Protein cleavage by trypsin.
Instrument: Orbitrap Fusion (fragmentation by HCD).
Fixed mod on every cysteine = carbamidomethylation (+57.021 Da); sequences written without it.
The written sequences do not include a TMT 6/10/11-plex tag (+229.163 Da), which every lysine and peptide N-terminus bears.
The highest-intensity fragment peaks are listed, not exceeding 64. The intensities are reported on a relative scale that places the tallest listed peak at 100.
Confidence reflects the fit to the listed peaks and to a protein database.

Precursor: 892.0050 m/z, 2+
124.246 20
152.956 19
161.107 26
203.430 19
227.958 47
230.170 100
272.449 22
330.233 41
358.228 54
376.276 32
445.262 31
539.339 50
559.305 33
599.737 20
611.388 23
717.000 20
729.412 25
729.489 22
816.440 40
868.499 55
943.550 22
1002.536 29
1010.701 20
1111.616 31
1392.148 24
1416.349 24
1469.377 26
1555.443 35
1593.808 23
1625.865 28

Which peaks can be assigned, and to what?
y1 (376.276), y2 (539.339), y5 (868.499), y8 (1111.616), b1 (358.228), b2 (445.262), b3 (559.305), b5 (729.412), b6 (816.440), b8 (1002.536), a1 (330.233), whole tag (230.170)

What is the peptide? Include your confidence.
QSNLGSVSLEYK [near certain]

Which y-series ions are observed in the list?
y1, y2, y5 and y8.

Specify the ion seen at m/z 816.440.
The peak at m/z 816.440 belongs to b6, i.e. the first 6 residues (QSNLGS), charge 1+.